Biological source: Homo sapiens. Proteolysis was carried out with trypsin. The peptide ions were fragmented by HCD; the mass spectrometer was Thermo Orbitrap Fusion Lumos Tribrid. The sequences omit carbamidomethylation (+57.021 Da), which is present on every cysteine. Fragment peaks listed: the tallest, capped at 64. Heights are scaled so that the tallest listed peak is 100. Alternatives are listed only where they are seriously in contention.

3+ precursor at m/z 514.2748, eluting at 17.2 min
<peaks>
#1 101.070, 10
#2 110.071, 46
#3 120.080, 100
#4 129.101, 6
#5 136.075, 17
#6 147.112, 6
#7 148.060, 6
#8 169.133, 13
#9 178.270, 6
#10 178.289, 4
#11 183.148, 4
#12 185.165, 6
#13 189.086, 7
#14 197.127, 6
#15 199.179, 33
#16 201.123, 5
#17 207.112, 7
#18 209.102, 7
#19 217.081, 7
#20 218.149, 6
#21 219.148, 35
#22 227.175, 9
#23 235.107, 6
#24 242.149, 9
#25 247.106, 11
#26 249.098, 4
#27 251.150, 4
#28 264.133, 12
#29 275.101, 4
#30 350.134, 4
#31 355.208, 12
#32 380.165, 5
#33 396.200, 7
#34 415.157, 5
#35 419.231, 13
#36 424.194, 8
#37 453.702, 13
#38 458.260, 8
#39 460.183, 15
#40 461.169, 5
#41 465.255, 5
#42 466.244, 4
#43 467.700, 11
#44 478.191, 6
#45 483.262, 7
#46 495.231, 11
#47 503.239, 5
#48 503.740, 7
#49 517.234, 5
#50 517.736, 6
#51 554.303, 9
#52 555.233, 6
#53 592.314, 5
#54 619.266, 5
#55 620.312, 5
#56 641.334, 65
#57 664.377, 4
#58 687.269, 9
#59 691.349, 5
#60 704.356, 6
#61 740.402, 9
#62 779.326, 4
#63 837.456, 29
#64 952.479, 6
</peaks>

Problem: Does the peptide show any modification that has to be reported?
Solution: No, nothing to report.

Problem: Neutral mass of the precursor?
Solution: Mass (neutral) 1539.803 Da, computed as (m/z − 1.00728) × 3.

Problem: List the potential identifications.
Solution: {"LLQYADPVSAQHAK": "almost certain, 99%"}

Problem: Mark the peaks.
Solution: {"imm Q": 101.070, "imm H": 110.071, "y1-H2O+": 129.101, "imm Y": 136.075, "y1+": 147.112, "a2+": 199.179, "y2-NH3+": 201.123, "y2+": 218.149, "b2+": 227.175, "YAD internal": 350.134, "y3+": 355.208, "y11+++": 396.200, "y8++": 419.231, "SAQH internal": 424.194, "y4-H2O+": 465.255, "y4-NH3+": 466.244, "QYAD internal": 478.191, "y4+": 483.262, "y5+": 554.303, "PVSAQH internal": 620.312, "y6+": 641.334, "b6+": 704.356, "y7+": 740.402, "y8+": 837.456, "y9+": 952.479}